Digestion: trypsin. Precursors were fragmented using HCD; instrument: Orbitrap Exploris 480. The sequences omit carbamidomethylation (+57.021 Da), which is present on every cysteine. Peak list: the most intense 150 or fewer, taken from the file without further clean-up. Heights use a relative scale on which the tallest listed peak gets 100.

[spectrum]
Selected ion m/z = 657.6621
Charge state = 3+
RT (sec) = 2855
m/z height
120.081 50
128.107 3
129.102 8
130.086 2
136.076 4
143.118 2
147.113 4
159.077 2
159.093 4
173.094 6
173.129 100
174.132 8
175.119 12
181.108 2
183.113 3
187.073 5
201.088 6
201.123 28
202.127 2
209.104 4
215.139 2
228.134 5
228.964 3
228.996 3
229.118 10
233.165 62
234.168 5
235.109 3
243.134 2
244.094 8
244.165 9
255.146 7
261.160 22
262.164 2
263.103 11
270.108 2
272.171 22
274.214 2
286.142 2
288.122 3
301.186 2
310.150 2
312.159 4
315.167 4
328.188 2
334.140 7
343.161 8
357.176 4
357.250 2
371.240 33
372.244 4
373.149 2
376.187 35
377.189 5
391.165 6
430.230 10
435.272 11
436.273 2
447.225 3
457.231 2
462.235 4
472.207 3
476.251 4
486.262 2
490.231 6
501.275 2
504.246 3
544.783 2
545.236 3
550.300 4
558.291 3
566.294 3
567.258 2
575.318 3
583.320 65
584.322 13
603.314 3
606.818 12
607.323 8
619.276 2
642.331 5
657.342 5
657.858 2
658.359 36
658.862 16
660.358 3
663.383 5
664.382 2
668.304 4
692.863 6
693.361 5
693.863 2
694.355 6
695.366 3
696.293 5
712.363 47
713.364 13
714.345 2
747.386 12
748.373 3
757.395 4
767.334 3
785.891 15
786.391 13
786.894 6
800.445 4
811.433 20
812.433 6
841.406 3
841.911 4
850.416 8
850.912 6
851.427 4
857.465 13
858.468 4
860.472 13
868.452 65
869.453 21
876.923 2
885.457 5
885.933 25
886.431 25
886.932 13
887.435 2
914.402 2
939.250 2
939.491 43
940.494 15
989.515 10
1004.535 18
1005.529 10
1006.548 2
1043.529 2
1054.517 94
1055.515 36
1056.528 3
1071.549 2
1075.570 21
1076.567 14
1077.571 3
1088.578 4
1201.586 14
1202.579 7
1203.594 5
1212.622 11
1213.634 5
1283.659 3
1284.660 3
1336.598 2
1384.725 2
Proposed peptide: SIAEGETAHAFGHLDFIR
Match confidence: confident
Alternative assignments: n/a
Mods: none
Chemical formula: C88H131N25O27
Share of listed intensity explained: 35%
Cleavages seen: 14 of 17
Observed mass: 1969.964 Da
Residues whose order the peaks leave open: S1-I2, G5-E6, F16-I17
Assigned peaks: y1 = 175.119, y3 = 435.272, y4 = 550.300, y5 = 663.383, y6 = 800.445, y7 = 857.465, y8 = 1004.535, y9 = 1075.570, y10 = 1212.622, y10(2+) = 606.818, y11 = 1283.659, y11(2+) = 642.331, y12 = 1384.725, y12(2+) = 692.863, y14(2+) = 785.891, y15(2+) = 850.416, y16(2+) = 885.933, b2 = 201.123, y13-H2O(2+) = 748.373, y15-H2O(2+) = 841.406, y15-NH3(2+) = 841.911, y16-H2O(2+) = 876.923, b2-H2O = 183.113, a2 = 173.129, a3 = 244.165, int GET-H2O = 270.108, int GET = 288.122, int TAH = 310.150, int LDF = 376.187, imm(F) = 120.081, a2+i = 174.132, b2+i = 202.127, int LDF+i = 377.189, y3+i = 436.273, y10(2+)+i = 607.323, y5+i = 664.382, y12(2+)+i = 693.361, y12(2+)+2i = 693.863, y14(2+)+i = 786.391, y14(2+)+2i = 786.894, y15(2+)+i = 850.912, y7+i = 858.468, y16(2+)+i = 886.431, y16(2+)+2i = 886.932, y16(2+)+3i = 887.435, y9+i = 1076.567, y9+2i = 1077.571, y10+i = 1213.634, y11+i = 1284.660